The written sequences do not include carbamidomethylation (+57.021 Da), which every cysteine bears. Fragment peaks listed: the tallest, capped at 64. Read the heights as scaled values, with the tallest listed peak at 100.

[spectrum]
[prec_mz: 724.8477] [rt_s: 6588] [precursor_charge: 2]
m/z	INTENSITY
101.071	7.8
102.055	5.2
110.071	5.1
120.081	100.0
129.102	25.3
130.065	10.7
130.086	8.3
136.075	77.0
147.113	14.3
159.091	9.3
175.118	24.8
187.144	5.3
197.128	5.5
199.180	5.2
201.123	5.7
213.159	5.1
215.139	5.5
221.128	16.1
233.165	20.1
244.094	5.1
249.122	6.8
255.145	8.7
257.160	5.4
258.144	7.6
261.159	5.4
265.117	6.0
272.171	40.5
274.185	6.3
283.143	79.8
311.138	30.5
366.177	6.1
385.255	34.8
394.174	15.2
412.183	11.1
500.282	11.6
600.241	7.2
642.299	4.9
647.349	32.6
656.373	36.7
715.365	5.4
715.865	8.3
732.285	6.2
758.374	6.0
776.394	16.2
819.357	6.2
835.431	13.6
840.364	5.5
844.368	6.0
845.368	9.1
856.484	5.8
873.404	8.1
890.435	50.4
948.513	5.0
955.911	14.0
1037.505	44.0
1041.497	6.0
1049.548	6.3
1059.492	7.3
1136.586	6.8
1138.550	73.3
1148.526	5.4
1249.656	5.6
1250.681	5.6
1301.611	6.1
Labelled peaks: 175.12 -> y1 +R, 272.17 -> y2 +P, 385.26 -> y3 +I, 500.28 -> y4 +D, 647.35 -> y5 +F, 776.39 -> y6 +E, 890.44 -> y7 +N, 1037.51 -> y8 +F, 1138.55 -> y9 +T, 1301.61 -> y10 +Y, 311.14 -> b2 +FY, 412.18 -> b3 +T, 255.15 -> y2-NH3, 758.37 -> y6-H2O, 873.40 -> y7-NH3, 642.30 -> y10-H2O 2+, 394.17 -> b3-H2O, 283.14 -> a2, 221.13 -> int TF-CO, 244.09 -> int NE, 249.12 -> int TF, 265.12 -> int YT, 102.06 -> imm. E, 120.08 -> imm. F, 136.08 -> imm. Y
Rank 1: FYTFNEFDIPR, 99%
Chemical formula: C70H93N15O19
Share of listed intensity explained: 68%
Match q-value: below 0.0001
From protein: L-lysine N6-monooxygenase MbtG (BATR1942_02540, A0ABM5LUN7)
Location: 83-93
Neutral mass: 1447.681 Da
Residues whose order the peaks leave open: none

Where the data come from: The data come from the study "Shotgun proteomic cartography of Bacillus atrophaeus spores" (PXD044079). The sample is from Bacillus atrophaeus ATCC 9372. Sample details: strain: ATCC 9372; material: spores; extract: SDS-PAGE single band, trypsin digest. The enzyme used for digestion was trypsin. Tandem mass spectra were obtained on Q Exactive HF.